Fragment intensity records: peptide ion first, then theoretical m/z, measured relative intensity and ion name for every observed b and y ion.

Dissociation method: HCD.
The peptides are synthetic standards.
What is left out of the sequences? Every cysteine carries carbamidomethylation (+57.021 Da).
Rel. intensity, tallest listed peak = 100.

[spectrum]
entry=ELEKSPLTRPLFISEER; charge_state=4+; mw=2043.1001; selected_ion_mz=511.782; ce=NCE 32
mz  I  Annotation
175.12  10  y1
243.13  3  b2
260.62  5  y4(2+)
304.16  28  y2
317.16  2  y5(2+)
372.18  1  b3
433.20  16  y3
486.61  2  y12(3+)
520.24  100  y4
527.80  1  b9(2+)
573.82  2  y9(2+)
576.32  2  b10(2+)
587.30  2  b5
624.34  45  y10(2+)
632.87  12  b11(2+)
633.32  15  y5
680.88  8  y11(2+)
706.40  12  b12(2+)
729.41  9  y12(2+)
772.93  6  y13(2+)
780.39  1  y6
990.53  2  y8

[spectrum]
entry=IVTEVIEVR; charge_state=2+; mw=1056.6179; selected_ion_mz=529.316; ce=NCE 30
mz  I  Annotation
175.12  3  y1
213.16  22  b2
274.19  9  y2
314.21  3  b3
403.23  5  y3
423.24  2  y7(2+)
443.25  3  b4
516.31  15  y4
542.32  1  b5
615.38  22  y5
744.43  14  y6
845.47  100  y7
944.54  9  y8

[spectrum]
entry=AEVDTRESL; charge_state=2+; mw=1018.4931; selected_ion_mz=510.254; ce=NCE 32
mz  I  Annotation
132.10  7  y1
201.09  79  b2
219.13  4  y2
504.28  5  y4
605.33  89  y5
720.35  100  y6
819.42  99  y7
948.46  6  y8

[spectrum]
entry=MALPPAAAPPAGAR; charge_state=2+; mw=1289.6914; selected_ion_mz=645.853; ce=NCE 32
mz  I  Annotation
203.08  7  b2
316.17  3  b3
439.75  13  y10(2+)
488.27  100  y11(2+)
568.32  14  y6
639.36  5  y7
710.39  6  y8
781.43  5  y9
878.48  19  y10
975.54  13  y11

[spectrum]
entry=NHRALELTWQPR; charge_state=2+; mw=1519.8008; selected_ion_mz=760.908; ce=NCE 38
mz  I  Annotation
175.12  33  y1
252.11  76  b2
272.17  59  y2
361.19  10  b6(2+)
400.23  18  y3
408.21  25  b3
417.73  13  b7(2+)
468.26  18  b8(2+)
479.25  5  b4
586.31  15  y4
592.33  9  b5
625.33  8  b10(2+)
635.36  28  y10(2+)
687.36  33  y5
703.89  19  y11(2+)
721.37  46  b6
800.44  58  y6
834.46  20  b7
929.48  39  y7
935.51  33  b8
1042.57  41  y8
1113.61  100  y9
1121.59  24  b9
1249.64  32  b10

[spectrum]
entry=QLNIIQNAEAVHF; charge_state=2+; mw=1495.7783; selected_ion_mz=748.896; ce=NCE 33
mz  I  Annotation
242.15  42  b2
303.15  100  y2
356.19  59  b3
402.21  9  y3
469.28  15  b4
473.25  15  y4
602.29  10  y5
673.33  14  y6
787.37  19  y7
915.43  23  y8
1028.52  26  y9
1255.64  19  y11

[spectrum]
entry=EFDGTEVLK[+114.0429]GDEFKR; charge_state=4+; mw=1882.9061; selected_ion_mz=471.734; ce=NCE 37
mz  I  Annotation
175.12  27  y1
225.64  7  y3(2+)
277.12  1  b2
290.17  3  y4(2+)
303.21  12  y2
347.68  3  y5(2+)
369.54  2  y8(3+)
376.19  19  y6(2+)
449.17  1  b4
450.28  19  y3
497.26  44  y7(2+)
498.26  7  y12(3+)
553.80  30  y8(2+)
579.32  27  y4
603.34  11  y9(2+)
667.86  5  y10(2+)
694.35  12  y5
751.37  100  y6
804.40  1  y13(2+)
993.51  21  y7
1106.60  6  y8

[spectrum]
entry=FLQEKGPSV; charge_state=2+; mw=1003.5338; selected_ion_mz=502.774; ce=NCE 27
mz  I  Annotation
118.09  5  y1
205.12  2  y2
261.16  38  b2
302.17  3  y3
359.19  5  y4
372.70  15  y7(2+)
389.22  7  b3
429.24  15  y8(2+)
444.23  3  b8(2+)
487.29  13  y5
518.26  2  b4
616.33  33  y6
646.36  2  b5
703.38  2  b6
744.39  100  y7
857.47  14  y8
887.46  6  b8